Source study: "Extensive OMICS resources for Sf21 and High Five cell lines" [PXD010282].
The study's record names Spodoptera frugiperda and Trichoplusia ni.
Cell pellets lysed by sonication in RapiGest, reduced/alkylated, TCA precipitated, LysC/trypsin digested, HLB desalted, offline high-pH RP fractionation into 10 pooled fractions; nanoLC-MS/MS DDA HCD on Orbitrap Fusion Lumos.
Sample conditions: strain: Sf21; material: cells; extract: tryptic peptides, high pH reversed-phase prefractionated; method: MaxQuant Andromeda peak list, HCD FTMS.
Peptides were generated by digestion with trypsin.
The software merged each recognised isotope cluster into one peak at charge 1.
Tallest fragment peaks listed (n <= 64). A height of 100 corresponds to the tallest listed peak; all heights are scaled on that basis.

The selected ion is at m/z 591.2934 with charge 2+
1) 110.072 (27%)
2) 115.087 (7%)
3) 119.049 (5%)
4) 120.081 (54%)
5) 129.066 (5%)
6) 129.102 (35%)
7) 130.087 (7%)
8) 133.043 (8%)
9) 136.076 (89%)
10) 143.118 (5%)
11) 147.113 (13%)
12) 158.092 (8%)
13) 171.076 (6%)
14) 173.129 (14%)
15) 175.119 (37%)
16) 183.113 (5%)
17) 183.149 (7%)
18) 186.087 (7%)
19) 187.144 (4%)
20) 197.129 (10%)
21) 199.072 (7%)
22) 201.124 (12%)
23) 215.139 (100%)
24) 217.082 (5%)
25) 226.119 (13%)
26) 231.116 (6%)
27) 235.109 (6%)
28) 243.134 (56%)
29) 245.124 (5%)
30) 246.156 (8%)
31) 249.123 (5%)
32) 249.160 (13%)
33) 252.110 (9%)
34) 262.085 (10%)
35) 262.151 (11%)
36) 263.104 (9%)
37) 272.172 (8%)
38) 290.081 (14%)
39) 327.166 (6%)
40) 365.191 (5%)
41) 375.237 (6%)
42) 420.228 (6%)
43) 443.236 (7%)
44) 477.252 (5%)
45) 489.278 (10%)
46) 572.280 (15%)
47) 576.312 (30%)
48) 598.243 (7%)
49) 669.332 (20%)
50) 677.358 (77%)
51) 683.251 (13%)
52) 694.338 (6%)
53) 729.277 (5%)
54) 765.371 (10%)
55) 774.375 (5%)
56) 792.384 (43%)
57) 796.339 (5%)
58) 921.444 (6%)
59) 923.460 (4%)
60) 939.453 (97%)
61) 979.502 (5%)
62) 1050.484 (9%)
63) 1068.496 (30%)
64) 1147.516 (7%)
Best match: IEFDTSNISR, confident, 99%
Molecular formula: C50H80N14O19
Monoisotopic mass: 1180.5724 Da
Precursor error: -0.1 ppm
Intensity explained: 59%
Cleavages seen: 9 of 9
Neutral mass: 1180.572 Da
Peak identities: 175.119 y1, 262.151 y2, 375.237 y3, 489.278 y4, 576.312 y5, 677.358 y6, 792.384 y7, 939.453 y8, 1068.496 y9, 243.134 b2, 158.092 y1-17, 245.124 y2-17, 774.375 y7-18, 921.444 y8-18, 1050.484 y9-18, 215.139 a2, 173.129 int IS-28, 183.113 int IS-18, 199.072 int DT-18, 201.124 int IS, 217.082 int DT, 235.109 int FD-28, 263.104 int FD, 120.081 Imm-F